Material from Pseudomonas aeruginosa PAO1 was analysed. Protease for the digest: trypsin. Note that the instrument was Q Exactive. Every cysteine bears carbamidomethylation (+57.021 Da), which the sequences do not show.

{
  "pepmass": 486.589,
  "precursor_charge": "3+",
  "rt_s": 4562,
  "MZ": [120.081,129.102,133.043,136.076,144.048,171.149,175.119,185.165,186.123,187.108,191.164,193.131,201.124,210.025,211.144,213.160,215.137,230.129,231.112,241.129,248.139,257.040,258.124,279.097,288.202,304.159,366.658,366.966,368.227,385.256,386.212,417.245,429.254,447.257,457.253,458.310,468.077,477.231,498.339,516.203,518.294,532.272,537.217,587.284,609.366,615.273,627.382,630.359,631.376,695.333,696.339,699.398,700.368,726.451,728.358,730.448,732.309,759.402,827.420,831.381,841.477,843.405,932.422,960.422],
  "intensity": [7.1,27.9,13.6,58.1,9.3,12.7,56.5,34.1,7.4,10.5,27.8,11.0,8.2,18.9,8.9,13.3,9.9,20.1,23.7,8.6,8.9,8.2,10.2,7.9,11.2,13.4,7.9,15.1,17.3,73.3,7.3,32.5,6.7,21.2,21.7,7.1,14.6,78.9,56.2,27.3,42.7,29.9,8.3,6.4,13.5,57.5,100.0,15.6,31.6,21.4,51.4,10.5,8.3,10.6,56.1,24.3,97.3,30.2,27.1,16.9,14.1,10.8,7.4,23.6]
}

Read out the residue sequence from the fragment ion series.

A precursor at m/z 486.589 with charge 3+ means a neutral mass of 1456.745 Da.

y series | from C-terminus | start H2O + H+ (19.018):
y1 175.119: +156.101 = R
y2 288.202: +113.083 = L/I
y3 385.256: +97.054 = P
y4 498.339: +113.083 = L/I
y5 627.382: +129.043 = E
y6 726.451: +99.069 = V
y7 841.477: +115.026 = D
Subtract the last y ion from the whole peptide (MH+): 616.28 = a gap of unknown composition

b series | from N-terminus | start H+ (1.007):
b ion 386.212: +385.205 = a gap of unknown composition
b ion 457.253: +71.041 = A
b ion 732.309: +275.056 = possibly C(+57.02) + D
b ion 831.381: +99.072 = V
b ion 960.422: +129.041 = E

Given the precursor mass, the b ion at 457.253 and the y ion at 841.477 break bonds that are 160.03 apart: C(+57.02)

These singly charged ions give only part of the sequence: <385.205>ACDVELPLR. I and L are not distinguished.

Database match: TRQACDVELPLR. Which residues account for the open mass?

385.205 Da is TRQ, whose residues add up to 385.207.
Total: 1456.746 Da calculated, 1456.745 Da from the precursor.

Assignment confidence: 0.99
Peak assignments: 133.043: immonium C(cam) | 175.119: y1 | 193.131: y3++ | 241.129: b2-NH3 | 288.202: y2 | 366.658: b6++ | 368.227: y3-NH3 | 385.256: y3 | 386.212: b3 | 429.254: a4 | 457.253: b4 | 498.339: y4 | 609.366: y5-H2O | 627.382: y5 | 726.451: y6 | 732.309: b6 | 831.381: b7 | 841.477: y7 | 932.422: a8 | 960.422: b8